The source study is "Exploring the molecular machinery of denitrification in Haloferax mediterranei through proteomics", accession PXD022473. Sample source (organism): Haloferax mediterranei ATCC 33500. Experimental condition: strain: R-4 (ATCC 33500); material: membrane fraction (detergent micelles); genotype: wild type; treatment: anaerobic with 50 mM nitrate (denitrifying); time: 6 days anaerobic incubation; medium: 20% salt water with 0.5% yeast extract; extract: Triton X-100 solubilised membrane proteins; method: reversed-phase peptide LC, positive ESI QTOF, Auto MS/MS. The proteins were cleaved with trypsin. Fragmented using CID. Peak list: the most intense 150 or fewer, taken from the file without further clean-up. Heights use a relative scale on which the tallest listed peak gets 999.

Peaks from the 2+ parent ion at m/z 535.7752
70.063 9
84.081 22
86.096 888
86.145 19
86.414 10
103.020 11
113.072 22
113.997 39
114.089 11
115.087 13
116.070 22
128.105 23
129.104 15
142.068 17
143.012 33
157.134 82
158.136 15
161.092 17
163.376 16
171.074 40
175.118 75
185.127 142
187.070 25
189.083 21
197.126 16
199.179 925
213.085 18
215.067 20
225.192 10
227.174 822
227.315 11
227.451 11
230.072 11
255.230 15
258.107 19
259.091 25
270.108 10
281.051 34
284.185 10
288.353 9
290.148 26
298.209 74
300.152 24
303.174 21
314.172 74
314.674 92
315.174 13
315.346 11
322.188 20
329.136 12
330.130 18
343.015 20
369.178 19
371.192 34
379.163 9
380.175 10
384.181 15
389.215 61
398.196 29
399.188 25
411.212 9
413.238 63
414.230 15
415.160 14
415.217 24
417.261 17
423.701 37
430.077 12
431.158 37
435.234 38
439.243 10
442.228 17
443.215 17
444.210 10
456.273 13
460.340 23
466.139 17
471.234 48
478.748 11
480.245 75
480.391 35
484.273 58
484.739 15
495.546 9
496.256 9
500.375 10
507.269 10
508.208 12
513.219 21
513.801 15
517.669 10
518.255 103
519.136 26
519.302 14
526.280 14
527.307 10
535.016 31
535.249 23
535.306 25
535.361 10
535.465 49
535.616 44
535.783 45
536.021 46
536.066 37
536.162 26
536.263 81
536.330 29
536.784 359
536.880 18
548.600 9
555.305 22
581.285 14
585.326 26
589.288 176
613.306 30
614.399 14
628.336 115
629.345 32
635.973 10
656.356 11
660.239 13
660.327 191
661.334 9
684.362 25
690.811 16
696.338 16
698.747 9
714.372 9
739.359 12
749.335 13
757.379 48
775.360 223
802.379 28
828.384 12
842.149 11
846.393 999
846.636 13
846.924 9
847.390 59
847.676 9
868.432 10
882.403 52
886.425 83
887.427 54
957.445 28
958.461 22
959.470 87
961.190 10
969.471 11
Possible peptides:
- LAEEPDIGAR, very strong
PTMs: none; Matched intensity: 22%; Cleavages seen: 6 of 9; Measured neutral mass: 1069.536 Da
Fragment ions:
- immonium L/I, 86.096
- b2, 185.127
- y6, 628.336
- y6^2+, 314.674
- y8, 886.425
- a2, 157.134
- y1, 175.118
- b3, 314.172
- y8 isotope, 887.427
- y7, 757.379
- y9, 957.445
- a4, 415.217
- y3, 303.174
- internal AEE, 330.130
- b4, 443.215
- a2 isotope, 158.136
- y6^2+ isotope, 315.174
- y7-H2O, 739.359
- immonium P, 70.063